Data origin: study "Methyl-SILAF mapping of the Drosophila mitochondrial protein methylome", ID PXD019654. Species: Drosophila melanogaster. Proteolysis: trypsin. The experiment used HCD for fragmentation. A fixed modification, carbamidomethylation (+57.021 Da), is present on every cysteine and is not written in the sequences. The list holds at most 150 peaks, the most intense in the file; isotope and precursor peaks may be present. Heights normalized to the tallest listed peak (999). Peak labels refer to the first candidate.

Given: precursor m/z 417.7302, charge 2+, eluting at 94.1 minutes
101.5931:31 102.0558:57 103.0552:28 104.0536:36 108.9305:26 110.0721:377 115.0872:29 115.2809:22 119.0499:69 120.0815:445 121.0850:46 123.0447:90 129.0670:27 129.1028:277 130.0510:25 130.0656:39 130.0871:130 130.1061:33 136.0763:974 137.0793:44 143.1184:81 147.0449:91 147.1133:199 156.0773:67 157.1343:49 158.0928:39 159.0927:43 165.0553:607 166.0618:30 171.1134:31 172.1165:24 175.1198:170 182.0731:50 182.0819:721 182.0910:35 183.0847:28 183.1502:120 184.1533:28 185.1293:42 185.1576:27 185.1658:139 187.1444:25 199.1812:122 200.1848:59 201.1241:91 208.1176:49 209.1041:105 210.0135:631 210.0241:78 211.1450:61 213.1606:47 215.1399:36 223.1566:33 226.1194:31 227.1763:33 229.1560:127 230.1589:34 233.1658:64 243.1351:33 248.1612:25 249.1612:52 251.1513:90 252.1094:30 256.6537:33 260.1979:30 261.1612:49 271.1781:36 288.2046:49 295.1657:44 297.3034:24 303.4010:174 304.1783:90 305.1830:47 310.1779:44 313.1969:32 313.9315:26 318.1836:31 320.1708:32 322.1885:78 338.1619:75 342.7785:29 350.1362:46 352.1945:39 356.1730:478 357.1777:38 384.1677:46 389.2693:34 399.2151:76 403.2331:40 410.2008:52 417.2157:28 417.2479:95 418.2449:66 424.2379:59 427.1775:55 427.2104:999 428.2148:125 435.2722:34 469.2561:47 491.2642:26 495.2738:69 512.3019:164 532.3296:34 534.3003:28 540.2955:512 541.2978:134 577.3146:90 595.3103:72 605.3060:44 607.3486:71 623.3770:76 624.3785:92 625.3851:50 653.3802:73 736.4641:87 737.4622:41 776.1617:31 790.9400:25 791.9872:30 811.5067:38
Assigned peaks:
mz,ion
182.0819,y1
295.1657,y2
356.1730,b3
427.2104,b4
540.2955,b5
653.3802,b6
338.1619,b3-H2O
399.2151,a4
512.3019,a5
625.3851,a6
157.1343,internal AI-CO
185.1293,internal AI
199.1812,internal II-CO
209.1041,internal HA
227.1763,internal II
322.1885,internal HAI
435.2722,internal HAII
469.2561,internal FHAI
110.0721,immonium H
120.0815,immonium F
136.0763,immonium Y
121.0850,immonium F isotope
137.0793,immonium Y isotope
183.0847,y1 isotope
357.1777,b3 isotope
428.2148,b4 isotope
541.2978,b5 isotope
First choice: AFHAIIY, 0.80
Observed mass: 833.446 Da